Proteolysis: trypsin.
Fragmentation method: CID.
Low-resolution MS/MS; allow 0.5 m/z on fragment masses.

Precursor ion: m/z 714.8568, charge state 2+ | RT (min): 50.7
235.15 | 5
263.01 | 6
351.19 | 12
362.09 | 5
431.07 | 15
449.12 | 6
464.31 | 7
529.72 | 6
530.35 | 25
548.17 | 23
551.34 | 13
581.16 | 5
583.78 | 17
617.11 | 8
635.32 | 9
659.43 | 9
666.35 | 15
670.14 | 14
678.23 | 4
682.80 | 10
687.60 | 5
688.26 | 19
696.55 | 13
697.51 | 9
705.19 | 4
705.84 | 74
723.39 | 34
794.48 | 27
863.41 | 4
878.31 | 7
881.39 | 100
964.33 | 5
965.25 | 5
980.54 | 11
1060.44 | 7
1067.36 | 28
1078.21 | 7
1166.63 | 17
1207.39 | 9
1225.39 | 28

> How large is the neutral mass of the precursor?
Multiplying (m/z − 1.00728) by 2 gives a neutral mass of 1427.699 Da.

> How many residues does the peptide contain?
Its length is 14 residues.

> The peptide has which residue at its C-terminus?
Lysine, written K.

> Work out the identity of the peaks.
351.19,y3
464.31,y4
551.34,y5
666.35,y6
723.39,y7
794.48,y8
881.39,y9
980.54,y10
1166.63,y12
583.78,y12(2+)
263.01,b2
449.12,b4
548.17,b5
635.32,b6
878.31,b9
863.41,y9-H2O
530.35,b5-H2O
1060.44,b11-H2O
235.15,a2
705.84,parent-H2O(2+)

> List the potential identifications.
1. YVVSVSAGDSLM(ox)GK	99%

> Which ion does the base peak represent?
m/z 881.39 is labelled y9, which refers to the last 9 residues (SAGDSLMGK), charge 1+.

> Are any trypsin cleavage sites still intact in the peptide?
None were missed.

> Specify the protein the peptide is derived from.
Putative endopeptidase (SAMN02745229_03745, A0A1M6EM26, Butyrivibrio fibrisolvens), residues 184 to 197.

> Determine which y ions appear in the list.
y3, y4, y5, y6, y7, y8, y9, y10 and y12.